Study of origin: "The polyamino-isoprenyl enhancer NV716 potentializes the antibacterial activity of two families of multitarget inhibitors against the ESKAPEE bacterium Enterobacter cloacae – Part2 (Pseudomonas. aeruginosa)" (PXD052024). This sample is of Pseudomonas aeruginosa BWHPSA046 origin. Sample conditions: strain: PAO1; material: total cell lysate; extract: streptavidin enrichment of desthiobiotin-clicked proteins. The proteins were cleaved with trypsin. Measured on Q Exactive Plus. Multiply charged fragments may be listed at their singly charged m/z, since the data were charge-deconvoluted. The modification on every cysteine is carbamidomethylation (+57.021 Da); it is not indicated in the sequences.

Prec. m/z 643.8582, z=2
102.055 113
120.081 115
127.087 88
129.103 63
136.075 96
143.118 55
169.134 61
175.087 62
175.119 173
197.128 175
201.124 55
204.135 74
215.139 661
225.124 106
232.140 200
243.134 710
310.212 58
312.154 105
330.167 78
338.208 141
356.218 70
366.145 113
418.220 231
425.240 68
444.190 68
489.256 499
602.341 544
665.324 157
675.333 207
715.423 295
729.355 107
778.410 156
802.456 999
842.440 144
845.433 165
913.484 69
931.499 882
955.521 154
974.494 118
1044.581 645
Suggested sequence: ELLESLLAWGR - secure, 99%
Modified residues: none
Theoretical neutral mass: 1285.7030 Da
Precursor error: -0.9 ppm
Cleavages seen: 9 of 10
From protein: N-formylglutamate deformylase (hutG, Q9HU92)
Position in protein: 252-262
Protein's organism: Pseudomonas aeruginosa
Observed mass: 1285.702 Da
Order not fixed by the main ion series: E1-L2
Assigned peaks:
102.055 → a1
175.119 → y1
201.124 → internal SL
215.139 → a2
225.124 → b2-H2O
232.140 → y2
243.134 → b2
312.154 → internal LES-H2O
330.167 → internal LES
338.208 → b3-H2O
356.218 → b3
418.220 → y3
489.256 → y4
602.341 → y5
715.423 → y6
802.456 → y7
913.484 → y8-H2O
931.499 → y8
1044.581 → y9